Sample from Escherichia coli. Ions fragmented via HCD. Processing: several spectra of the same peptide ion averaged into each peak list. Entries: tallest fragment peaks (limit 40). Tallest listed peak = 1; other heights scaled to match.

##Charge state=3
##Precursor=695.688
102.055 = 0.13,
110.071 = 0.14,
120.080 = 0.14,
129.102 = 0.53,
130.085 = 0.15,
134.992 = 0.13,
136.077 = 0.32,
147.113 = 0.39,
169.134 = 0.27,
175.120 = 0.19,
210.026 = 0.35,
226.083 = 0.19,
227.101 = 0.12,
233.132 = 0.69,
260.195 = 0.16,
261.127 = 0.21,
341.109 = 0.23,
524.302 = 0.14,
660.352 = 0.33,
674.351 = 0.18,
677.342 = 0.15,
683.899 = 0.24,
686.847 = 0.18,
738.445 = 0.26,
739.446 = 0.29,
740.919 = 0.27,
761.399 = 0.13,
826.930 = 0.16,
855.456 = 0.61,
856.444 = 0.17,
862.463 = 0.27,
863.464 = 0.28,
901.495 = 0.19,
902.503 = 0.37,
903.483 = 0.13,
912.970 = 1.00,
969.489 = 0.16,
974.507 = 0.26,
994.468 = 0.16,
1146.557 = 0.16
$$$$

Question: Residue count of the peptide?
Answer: The peptide is 19 residues long.

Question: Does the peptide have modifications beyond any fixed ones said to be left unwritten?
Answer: Yes, the peptide has oxidation on M1.

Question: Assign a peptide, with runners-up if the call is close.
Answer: M[Oxidation]LDGGDNPLRVQIGSNNIR [99%]

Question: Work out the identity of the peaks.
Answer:
m/z 175.120: y1+
m/z 660.352: y6+
m/z 901.495: y8+
m/z 683.899: y12++
m/z 740.919: y13++
m/z 826.930: y15++
m/z 855.456: y16++
m/z 912.970: y17++
m/z 969.489: y18++
m/z 261.127: b2+
m/z 233.132: a2+
m/z 674.351: p-CH4SO+++

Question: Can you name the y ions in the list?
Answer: y1, y6, y8, y12, y13, y15, y16, y17 and y18.

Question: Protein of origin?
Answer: Beta sliding clamp (dnaN, P0A988), residues 206 to 224.